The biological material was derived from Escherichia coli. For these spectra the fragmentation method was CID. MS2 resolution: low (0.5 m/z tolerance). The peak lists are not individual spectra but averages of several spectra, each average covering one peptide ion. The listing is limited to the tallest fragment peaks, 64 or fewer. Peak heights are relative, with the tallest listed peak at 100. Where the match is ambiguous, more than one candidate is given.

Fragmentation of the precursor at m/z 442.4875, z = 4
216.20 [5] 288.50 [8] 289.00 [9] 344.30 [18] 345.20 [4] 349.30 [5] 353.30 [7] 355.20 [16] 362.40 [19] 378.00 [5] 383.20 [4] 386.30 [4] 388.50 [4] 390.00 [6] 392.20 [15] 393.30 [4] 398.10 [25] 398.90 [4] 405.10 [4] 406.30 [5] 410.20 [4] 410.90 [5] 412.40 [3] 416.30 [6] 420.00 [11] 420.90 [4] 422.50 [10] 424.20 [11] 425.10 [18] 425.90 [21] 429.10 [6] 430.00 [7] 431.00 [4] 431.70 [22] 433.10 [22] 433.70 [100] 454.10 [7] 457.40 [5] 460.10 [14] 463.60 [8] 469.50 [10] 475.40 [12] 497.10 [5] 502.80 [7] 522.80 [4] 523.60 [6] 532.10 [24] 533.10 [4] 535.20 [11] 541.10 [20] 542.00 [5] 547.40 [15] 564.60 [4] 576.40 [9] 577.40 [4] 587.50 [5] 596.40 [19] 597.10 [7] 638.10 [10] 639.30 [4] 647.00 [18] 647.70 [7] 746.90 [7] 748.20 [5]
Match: FNKGEKKDDETLSKK
Match probability: 0.99
PTMs: none | Formula: C76H127N21O27 | Calculated monoisotopic mass: 1765.9210 Da | Intensity explained: 27% | From protein: Phosphoglycerate kinase (pgk, P0A799) | Taxon: Escherichia coli
Fragment ions:
216.20 [5](unassigned) 288.50 [8](unassigned) 289.00 [9](b5 2+ or y5 2+) 344.30 [18](unassigned) 345.20 [4](unassigned) 349.30 [5](unassigned) 353.30 [7](unassigned) 355.20 [16](unassigned) 362.40 [19](y3) 378.00 [5](unassigned) 383.20 [4](unassigned) 386.30 [4](unassigned) 388.50 [4](unassigned) 390.00 [6](unassigned) 392.20 [15](unassigned) 393.30 [4](unassigned) 398.10 [25](b10 3+ or y10 3+) 398.90 [4](unassigned) 405.10 [4](unassigned) 406.30 [5](unassigned) 410.20 [4](unassigned) 410.90 [5](y7 2+) 412.40 [3](unassigned) 416.30 [6](unassigned) 420.00 [11](unassigned) 420.90 [4](unassigned) 422.50 [10](unassigned) 424.20 [11](unassigned) 425.10 [18](unassigned) 425.90 [21](unassigned) 429.10 [6](unassigned) 430.00 [7](unassigned) 431.00 [4](unassigned) 431.70 [22](unassigned) 433.10 [22](unassigned) 433.70 [100](unassigned) 454.10 [7](unassigned) 457.40 [5](y4-H2O) 460.10 [14](unassigned) 463.60 [8](unassigned) 469.50 [10](b12 3+) 475.40 [12](y4) 497.10 [5](unassigned) 502.80 [7](unassigned) 522.80 [4](unassigned) 523.60 [6](unassigned) 532.10 [24](b9 2+) 533.10 [4](unassigned) 535.20 [11](unassigned) 541.10 [20](y14 3+ or b14 3+) 542.00 [5](unassigned) 547.40 [15](unassigned) 564.60 [4](unassigned) 576.40 [9](y5 or b5) 577.40 [4](unassigned) 587.50 [5](unassigned) 596.40 [19](b10 2+ or y10 2+) 597.10 [7](unassigned) 638.10 [10](b11-H2O 2+) 639.30 [4](unassigned) 647.00 [18](b11 2+) 647.70 [7](unassigned) 746.90 [7](unassigned) 748.20 [5](unassigned)